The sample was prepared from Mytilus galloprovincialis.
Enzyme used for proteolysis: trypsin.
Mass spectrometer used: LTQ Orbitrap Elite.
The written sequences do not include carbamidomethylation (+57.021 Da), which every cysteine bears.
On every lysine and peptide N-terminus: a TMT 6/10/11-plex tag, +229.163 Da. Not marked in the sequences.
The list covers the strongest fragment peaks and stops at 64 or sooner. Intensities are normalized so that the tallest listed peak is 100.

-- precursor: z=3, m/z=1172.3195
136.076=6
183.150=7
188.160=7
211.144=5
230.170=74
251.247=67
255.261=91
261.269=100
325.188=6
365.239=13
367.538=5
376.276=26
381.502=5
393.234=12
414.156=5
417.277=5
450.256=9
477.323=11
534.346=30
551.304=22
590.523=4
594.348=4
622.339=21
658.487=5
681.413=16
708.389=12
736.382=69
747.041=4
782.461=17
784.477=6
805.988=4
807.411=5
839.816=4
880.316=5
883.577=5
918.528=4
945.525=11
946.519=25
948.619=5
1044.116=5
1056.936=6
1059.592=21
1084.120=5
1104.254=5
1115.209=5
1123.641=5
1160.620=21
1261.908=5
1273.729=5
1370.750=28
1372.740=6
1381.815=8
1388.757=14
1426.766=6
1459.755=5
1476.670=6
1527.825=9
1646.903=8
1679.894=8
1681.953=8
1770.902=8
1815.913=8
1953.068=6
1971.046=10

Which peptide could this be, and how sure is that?
YGTANPLITLDRPINLYPLTNYTFGTK (0.99)

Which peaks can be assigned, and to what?
imm Y = 136.076; int. PL-CO = 183.150; int. PL = 211.144; whole tag = 230.170; int. NPL = 325.188; a1+ = 365.239; y1+ = 376.276; b1+ = 393.234; b2+ = 450.256; y2+ = 477.323; y3+ = 534.346; b3+ = 551.304; a4+ = 594.348; b4+ = 622.339; y4+ = 681.413; a5+ = 708.389; b5+ = 736.382; y5+ = 782.461; a7+ = 918.528; y6+ = 945.525; b7+ = 946.519; y8+ = 1160.620; b10+ = 1273.729; y10+ = 1370.750; b11+ = 1388.757; b12-NH3+ = 1527.825; y12+ = 1646.903; y15-H2O+ = 1953.068

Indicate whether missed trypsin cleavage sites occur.
It has none.